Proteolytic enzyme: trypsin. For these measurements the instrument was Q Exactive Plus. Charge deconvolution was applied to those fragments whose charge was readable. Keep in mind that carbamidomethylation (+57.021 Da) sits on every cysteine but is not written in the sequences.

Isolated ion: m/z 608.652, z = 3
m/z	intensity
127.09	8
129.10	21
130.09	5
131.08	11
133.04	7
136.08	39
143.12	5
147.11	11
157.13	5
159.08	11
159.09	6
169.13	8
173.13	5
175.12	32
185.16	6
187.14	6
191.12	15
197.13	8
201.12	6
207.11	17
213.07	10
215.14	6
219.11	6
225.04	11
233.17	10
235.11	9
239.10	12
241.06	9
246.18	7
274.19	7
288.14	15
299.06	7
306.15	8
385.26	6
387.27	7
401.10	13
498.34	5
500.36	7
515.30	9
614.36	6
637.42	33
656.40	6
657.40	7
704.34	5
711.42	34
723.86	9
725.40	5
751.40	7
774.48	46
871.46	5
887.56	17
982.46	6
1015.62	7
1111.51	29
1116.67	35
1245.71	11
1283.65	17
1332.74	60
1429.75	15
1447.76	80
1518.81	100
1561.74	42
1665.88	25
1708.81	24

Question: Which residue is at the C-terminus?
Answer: R = arginine.

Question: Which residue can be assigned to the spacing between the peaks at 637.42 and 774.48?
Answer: The gap is 137.06, which matches histidine (H), residue mass 137.06.

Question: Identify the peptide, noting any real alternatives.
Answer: ASFADSETQLHHLIVR (0.99)

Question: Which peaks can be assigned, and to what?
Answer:
a2: 131.08
b2: 159.08
y1: 175.12
internal FA-CO: 191.12
internal SF-CO: 207.11
internal FA: 219.11
internal SF: 235.11
y2: 274.19
b3-H2O: 288.14
b3: 306.15
y3: 387.27
y4: 500.36
y5: 637.42
y13-NH3^2: 751.40
y6: 774.48
y7: 887.56
y8: 1015.62
y9: 1116.67
y10: 1245.71
y11: 1332.74
y12-H2O: 1429.75
y12: 1447.76
y13: 1518.81
y14: 1665.88

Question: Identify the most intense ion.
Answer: Peak m/z 1518.81 -> y13: the last 13 residues (ADSETQLHHLIVR), charge 1+.

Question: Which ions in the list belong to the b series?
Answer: b2 and b3.

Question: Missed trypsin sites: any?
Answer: No site was missed.

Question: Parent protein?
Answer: Ester cyclase (TUM16652_18710, A0ABD0BSF7), residues 242 to 257 (not unique: other genes encoding it, 1).